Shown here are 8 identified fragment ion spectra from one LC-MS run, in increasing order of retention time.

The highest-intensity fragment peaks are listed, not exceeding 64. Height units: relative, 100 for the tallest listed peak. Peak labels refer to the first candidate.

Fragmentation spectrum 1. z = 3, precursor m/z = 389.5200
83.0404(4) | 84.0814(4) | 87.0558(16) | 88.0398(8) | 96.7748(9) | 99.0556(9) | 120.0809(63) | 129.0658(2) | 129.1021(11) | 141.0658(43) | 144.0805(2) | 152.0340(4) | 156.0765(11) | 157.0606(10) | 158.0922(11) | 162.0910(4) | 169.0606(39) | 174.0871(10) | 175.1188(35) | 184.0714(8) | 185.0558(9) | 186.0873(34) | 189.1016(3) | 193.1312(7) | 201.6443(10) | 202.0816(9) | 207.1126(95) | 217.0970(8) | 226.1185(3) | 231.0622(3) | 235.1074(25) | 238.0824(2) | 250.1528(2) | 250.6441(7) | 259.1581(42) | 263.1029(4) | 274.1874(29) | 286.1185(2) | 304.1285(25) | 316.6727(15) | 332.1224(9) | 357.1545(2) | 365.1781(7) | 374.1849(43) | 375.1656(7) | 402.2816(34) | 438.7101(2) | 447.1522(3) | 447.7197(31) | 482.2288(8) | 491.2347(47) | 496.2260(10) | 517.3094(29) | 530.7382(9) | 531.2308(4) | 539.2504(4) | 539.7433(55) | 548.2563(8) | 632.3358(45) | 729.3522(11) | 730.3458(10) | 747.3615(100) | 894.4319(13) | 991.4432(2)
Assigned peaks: [(175.1188, "y1 +R"), (274.1874, "y2 +V"), (402.2816, "y3 +K"), (201.6443, "y3^2"), (517.3094, "y4 +D"), (259.1581, "y4^2"), (632.3358, "y5 +D"), (316.6727, "y5^2"), (747.3615, "y6 +D"), (374.1849, "y6^2"), (894.4319, "y7 +F"), (447.7197, "y7^2"), (491.2347, "y8^2 +S"), (548.2563, "y9^2 +N"), (186.0873, "b2 +AN"), (193.1312, "y3-17^2"), (250.1528, "y4-18^2"), (250.6441, "y4-17^2"), (729.3522, "y6-18"), (365.1781, "y6-18^2"), (438.7101, "y7-18^2"), (482.2288, "y8-18^2"), (539.2504, "y9-18^2"), (539.7433, "y9-17^2"), (169.0606, "b2-17"), (158.0922, "a2"), (174.0871, "int. NS-28"), (184.0714, "int. NS-18"), (202.0816, "int. NS"), (207.1126, "int. SF-28"), (217.0970, "int. SF-18"), (231.0622, "int. DD"), (235.1074, "int. SF"), (263.1029, "int. FD"), (84.0814, "immonium K-17"), (87.0558, "immonium N"), (88.0398, "immonium D"), (120.0809, "immonium F")]
Proposed sequence: ANSFDDDKVR (almost certain, 99%)
Explained intensity: 82%

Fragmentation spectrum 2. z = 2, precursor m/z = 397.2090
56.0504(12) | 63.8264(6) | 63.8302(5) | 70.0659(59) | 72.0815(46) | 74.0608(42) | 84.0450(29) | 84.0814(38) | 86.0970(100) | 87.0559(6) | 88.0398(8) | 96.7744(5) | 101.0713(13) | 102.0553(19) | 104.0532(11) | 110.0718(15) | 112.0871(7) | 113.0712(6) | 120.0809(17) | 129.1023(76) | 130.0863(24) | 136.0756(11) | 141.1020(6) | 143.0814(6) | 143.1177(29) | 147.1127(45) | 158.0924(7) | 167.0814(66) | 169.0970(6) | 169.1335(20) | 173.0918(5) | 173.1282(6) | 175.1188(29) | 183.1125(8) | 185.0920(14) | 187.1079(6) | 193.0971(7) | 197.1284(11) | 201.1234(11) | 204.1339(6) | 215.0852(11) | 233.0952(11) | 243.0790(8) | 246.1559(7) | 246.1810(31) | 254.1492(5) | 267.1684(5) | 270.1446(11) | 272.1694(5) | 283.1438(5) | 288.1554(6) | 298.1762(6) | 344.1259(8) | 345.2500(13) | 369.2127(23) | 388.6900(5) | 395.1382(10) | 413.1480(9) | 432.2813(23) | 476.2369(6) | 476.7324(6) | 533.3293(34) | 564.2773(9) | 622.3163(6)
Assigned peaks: [(147.1127, "y1 +K"), (246.1810, "y2 +V"), (345.2500, "y3 +V"), (432.2813, "y4 +S"), (533.3293, "y5 +T"), (267.1684, "y5^2"), (129.1023, "y1-18"), (130.0863, "y1-17"), (243.0790, "b2-18"), (344.1259, "b3-18"), (102.0553, "a1"), (233.0952, "a2"), (270.1446, "int. TSV-18"), (288.1554, "int. TSV"), (72.0815, "immonium V"), (74.0608, "immonium T"), (84.0450, "immonium E-18"), (84.0814, "immonium K-17"), (104.0532, "immonium M")]
Proposed sequence: EMTSVVK (almost certain, 99%)
Explained intensity: 43%

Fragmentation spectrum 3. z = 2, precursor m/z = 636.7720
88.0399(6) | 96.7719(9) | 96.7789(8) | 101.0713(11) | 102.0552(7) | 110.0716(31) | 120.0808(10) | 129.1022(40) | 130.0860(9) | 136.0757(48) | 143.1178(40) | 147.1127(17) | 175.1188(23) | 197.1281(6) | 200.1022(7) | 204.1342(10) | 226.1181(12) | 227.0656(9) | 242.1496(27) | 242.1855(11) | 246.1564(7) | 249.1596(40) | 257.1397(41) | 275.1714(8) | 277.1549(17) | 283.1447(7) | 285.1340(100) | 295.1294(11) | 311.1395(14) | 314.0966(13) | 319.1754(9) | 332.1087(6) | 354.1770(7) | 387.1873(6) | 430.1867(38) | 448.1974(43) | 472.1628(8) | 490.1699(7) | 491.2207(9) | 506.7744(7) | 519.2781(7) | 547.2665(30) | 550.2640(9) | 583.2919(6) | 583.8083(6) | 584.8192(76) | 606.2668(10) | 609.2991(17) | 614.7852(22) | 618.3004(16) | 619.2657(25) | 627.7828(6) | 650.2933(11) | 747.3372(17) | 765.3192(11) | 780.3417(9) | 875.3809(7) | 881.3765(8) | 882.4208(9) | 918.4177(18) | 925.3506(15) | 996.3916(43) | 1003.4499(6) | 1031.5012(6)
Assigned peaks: [(175.1188, "y1 +R"), (650.2933, "y5"), (765.3192, "y6 +D"), (925.3506, "y7 +C[Carbamidomethyl]"), (996.3916, "y8 +A"), (277.1549, "b2 +YL"), (249.1596, "a2"), (88.0399, "immonium D"), (101.0713, "immonium Q"), (102.0552, "immonium E"), (136.0757, "immonium Y")]
Proposed sequence: YLAC[Carbamidomethyl]DSEMQR (almost certain, 99%)
Explained intensity: 21%

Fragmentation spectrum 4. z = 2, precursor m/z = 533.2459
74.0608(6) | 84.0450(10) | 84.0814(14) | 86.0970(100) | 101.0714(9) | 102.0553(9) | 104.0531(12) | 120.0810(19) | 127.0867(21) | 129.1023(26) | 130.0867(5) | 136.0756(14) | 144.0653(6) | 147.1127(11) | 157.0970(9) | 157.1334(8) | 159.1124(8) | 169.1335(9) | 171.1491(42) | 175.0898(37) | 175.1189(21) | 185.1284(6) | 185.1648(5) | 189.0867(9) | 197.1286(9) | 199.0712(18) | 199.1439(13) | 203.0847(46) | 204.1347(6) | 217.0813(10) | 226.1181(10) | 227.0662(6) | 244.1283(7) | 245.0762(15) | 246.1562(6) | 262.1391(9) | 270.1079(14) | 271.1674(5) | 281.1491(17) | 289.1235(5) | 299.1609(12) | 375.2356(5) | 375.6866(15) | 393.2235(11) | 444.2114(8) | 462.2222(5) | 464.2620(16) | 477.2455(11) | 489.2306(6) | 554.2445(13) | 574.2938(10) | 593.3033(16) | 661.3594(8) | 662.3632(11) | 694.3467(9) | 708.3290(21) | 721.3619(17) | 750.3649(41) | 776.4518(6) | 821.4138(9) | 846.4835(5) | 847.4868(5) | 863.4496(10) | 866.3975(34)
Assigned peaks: [(175.1189, "y1 +R"), (246.1562, "y2 +A"), (393.2235, "y3 +F"), (464.2620, "y4 +A"), (593.3033, "y5 +E"), (708.3290, "y6 +D"), (821.4138, "y7 +L"), (245.0762, "b2 +ED"), (227.0662, "b2-18"), (102.0553, "a1"), (217.0813, "a2"), (84.0450, "immonium E-18"), (86.0970, "immonium L/I"), (120.0810, "immonium F")]
Proposed sequence: EDLDEAFAR (almost certain, 99%)
Explained intensity: 29%

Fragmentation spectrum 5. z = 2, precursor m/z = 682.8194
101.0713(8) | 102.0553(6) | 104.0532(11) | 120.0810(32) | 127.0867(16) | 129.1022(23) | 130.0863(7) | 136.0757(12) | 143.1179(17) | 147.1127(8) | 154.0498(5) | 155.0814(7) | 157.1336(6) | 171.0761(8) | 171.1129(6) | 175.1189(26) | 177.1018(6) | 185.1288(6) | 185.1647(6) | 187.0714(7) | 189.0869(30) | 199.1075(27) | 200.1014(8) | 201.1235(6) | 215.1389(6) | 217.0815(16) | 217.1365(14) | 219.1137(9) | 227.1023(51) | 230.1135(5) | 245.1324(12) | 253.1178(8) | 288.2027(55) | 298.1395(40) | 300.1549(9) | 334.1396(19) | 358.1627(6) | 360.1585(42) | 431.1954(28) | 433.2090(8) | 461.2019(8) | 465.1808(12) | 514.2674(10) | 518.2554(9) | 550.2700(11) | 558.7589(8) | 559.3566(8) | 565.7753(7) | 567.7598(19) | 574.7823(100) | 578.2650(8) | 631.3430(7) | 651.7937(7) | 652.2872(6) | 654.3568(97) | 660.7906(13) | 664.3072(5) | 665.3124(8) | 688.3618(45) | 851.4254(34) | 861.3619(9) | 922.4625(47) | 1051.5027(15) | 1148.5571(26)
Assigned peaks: [(175.1189, "y1 +R"), (288.2027, "y2 +L"), (518.2554, "y4 +DD"), (631.3430, "y5 +I"), (688.3618, "y6 +G"), (851.4254, "y7 +Y"), (922.4625, "y8 +A"), (1051.5027, "y9 +E"), (1148.5571, "y10 +P"), (574.7823, "y10^2"), (217.0815, "b2 +SE"), (565.7753, "y10-18^2"), (189.0869, "a2"), (298.1395, "int. PEA"), (461.2019, "int. PEAY"), (102.0553, "immonium E"), (136.0757, "immonium Y")]
Proposed sequence: SEPEAYGIDDLR (almost certain, 99%)
Explained intensity: 42%

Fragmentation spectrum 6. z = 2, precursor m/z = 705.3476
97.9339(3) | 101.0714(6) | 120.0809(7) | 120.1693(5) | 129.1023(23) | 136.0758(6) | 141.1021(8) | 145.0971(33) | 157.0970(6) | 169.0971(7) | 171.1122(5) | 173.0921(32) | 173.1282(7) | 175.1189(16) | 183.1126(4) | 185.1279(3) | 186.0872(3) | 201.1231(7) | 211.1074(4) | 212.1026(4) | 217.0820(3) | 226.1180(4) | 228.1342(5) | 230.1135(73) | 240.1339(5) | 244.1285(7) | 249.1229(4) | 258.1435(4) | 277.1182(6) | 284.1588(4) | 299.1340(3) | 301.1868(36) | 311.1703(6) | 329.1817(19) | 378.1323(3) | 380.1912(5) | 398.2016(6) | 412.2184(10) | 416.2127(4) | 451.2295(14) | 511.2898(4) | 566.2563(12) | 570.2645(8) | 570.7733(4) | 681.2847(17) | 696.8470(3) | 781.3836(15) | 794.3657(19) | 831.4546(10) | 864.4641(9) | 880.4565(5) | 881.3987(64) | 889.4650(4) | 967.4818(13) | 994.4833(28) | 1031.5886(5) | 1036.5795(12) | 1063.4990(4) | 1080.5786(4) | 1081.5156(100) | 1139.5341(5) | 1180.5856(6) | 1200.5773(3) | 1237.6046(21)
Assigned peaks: [(175.1189, "y1 +R"), (451.2295, "y3 +FE"), (566.2563, "y4 +D"), (681.2847, "y5 +D"), (794.3657, "y6 +I"), (881.3987, "y7 +S"), (994.4833, "y8 +L"), (1081.5156, "y9 +S"), (1180.5856, "y10 +V"), (1237.6046, "y11 +G"), (173.0921, "b2 +TA"), (230.1135, "b3 +G"), (329.1817, "b4 +V"), (416.2127, "b5 +S"), (1063.4990, "y9-18"), (212.1026, "b3-18"), (311.1703, "b4-18"), (398.2016, "b5-18"), (511.2898, "b6-18"), (145.0971, "a2"), (301.1868, "a4"), (129.1023, "int. GV-28"), (157.0970, "int. GV"), (173.1282, "int. SL-28"), (183.1126, "int. SL-18"), (201.1231, "int. SL"), (226.1180, "int. GVS-18"), (228.1342, "int. AGV"), (244.1285, "int. GVS"), (249.1229, "int. FE-28"), (277.1182, "int. FE"), (378.1323, "int. DDF"), (120.0809, "immonium F")]
Proposed sequence: TAGVSLSIDDFER (almost certain, 99%)
Explained intensity: 77%

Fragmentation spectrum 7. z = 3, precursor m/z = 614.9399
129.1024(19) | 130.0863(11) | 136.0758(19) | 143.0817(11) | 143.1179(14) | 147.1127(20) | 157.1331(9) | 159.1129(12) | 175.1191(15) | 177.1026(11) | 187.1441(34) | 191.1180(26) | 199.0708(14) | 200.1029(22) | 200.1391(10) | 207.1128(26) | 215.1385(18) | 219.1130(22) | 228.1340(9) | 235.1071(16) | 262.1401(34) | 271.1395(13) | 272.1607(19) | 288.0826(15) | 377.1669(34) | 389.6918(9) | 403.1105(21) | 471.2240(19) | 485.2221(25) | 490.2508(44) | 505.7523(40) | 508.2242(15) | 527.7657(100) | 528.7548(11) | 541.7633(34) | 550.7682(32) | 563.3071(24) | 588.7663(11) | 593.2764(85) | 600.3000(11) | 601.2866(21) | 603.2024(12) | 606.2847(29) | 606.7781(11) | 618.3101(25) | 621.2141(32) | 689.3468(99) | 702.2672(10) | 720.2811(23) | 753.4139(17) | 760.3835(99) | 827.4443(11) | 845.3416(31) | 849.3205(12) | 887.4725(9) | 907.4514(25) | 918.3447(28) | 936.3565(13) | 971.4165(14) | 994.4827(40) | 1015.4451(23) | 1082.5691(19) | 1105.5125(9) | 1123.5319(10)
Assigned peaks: [(147.1127, "y1 +K"), (262.1401, "y2 +D"), (377.1669, "y3 +D"), (490.2508, "y4 +I"), (618.3101, "y5 +Q"), (689.3468, "y6 +A"), (760.3835, "y7 +A"), (907.4514, "y8 +F"), (994.4827, "y9 +S"), (1123.5319, "y10 +E"), (219.1130, "b2 +FA"), (621.2141, "b6"), (720.2811, "b7 +V"), (849.3205, "b8 +E"), (936.3565, "b9 +S"), (129.1024, "y1-18"), (130.0863, "y1-17"), (600.3000, "y5-18"), (601.2866, "y5-17"), (1105.5125, "y10-18"), (603.2024, "b6-18"), (702.2672, "b7-18"), (918.3447, "b9-18"), (191.1180, "a2"), (143.0817, "int. AA"), (200.1029, "int. AQ"), (207.1128, "int. SF-28"), (235.1071, "int. SF"), (271.1395, "int. AAQ"), (288.0826, "int. DGD"), (403.1105, "int. DGDD")]
Proposed sequence: FADGDDVESFAAQIDDK (almost certain, 99%)
Explained intensity: 52%

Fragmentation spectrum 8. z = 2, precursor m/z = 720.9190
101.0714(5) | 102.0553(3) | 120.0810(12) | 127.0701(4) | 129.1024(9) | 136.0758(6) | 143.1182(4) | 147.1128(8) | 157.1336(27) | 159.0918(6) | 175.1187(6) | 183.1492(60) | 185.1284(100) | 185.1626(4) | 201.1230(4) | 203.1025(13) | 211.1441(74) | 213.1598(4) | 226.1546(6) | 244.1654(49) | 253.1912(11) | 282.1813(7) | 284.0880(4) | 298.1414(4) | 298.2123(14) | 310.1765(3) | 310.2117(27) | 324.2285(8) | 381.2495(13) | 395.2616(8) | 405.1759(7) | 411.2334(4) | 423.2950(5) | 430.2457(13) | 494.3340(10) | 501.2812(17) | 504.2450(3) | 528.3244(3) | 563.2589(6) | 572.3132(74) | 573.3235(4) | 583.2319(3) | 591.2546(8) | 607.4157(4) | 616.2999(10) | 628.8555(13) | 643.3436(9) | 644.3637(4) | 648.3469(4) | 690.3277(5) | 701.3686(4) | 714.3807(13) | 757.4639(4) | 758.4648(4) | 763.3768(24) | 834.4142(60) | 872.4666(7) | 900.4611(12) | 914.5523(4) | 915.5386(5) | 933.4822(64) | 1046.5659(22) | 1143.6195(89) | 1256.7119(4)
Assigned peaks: [(147.1128, "y1 +K"), (244.1654, "y2 +P"), (430.2457, "y3 +W"), (501.2812, "y4 +A"), (763.3768, "y6 +FD"), (834.4142, "y7 +A"), (933.4822, "y8 +V"), (1046.5659, "y9 +L"), (1143.6195, "y10 +P"), (572.3132, "y10^2"), (1256.7119, "y11 +L"), (628.8555, "y11^2"), (185.1284, "b2 +LA"), (298.2123, "b3 +L"), (395.2616, "b4 +P"), (607.4157, "b6 +LV"), (129.1024, "y1-18"), (226.1546, "y2-18"), (157.1336, "a2"), (183.1492, "int. LP-28"), (211.1441, "int. LP"), (213.1598, "int. LV"), (282.1813, "int. ALP"), (310.2117, "int. PLV"), (324.2285, "int. LPL"), (381.2495, "int. PLVA"), (405.1759, "int. AFDA"), (423.2950, "int. LPLV"), (643.3436, "int. PLVAFD"), (120.0810, "immonium F"), (159.0918, "immonium W")]
Proposed sequence: LALPLVAFDAWPK (almost certain, 99%)
Explained intensity: 82%

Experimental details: Experimental condition: organism: Synechococcus; treatment: cyanophage infection. The digestion used trypsin. For these measurements the instrument was Q Exactive and fragmentation was done by HCD.